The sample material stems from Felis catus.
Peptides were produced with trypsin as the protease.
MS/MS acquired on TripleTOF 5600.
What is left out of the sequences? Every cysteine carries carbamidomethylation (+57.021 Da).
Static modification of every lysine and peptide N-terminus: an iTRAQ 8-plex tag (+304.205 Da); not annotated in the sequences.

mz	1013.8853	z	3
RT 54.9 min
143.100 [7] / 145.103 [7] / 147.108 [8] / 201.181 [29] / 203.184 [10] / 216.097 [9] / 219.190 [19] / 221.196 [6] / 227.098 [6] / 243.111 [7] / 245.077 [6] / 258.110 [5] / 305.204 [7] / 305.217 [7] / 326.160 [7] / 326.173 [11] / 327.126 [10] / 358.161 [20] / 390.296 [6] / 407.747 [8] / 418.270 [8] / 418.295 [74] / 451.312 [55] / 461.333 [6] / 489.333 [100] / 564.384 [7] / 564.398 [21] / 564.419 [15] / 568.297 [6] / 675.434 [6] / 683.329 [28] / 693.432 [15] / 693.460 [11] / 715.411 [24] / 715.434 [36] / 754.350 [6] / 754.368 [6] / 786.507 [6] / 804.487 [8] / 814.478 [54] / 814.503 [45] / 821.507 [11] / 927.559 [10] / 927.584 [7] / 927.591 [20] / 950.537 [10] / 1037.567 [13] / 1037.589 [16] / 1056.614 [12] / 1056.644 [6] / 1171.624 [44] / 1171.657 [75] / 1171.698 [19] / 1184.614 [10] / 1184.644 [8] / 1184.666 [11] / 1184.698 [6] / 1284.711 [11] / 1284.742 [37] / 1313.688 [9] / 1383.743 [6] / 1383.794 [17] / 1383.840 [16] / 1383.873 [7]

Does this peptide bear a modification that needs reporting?
The answer is no.

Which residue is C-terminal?
Lysine (K).

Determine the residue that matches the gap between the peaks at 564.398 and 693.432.
The gap equals 129.034 and corresponds to glutamate (E), which has a residue mass of 129.043.

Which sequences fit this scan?
LAPEVLEDLVQNTEFSEQELK 0.99

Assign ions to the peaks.
216.097 internal NT, 245.077 internal ED, 258.110 internal EQ, 326.173 internal PEV, 358.161 internal LED, 390.296 a1, 418.295 b1, 451.312 y1, 461.333 a2, 489.333 b2, 564.398 y2, 568.297 internal PEVLE, 675.434 y3-H2O, 683.329 internal PEVLED, 693.432 y3, 715.434 b4, 786.507 a5, 804.487 y4-NH3, 814.503 b5, 821.507 y4, 927.584 b6, 950.537 y5, 1037.589 y6, 1056.614 b7, 1171.657 b8, 1184.644 y7, 1284.742 b9, 1313.688 y8, 1383.794 b10

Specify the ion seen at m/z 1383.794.
The peak at m/z 1383.794 is b10: the first 10 residues (LAPEVLEDLV), charge 1+.

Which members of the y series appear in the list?
y1, y2, y3, y4, y5, y6, y7 and y8.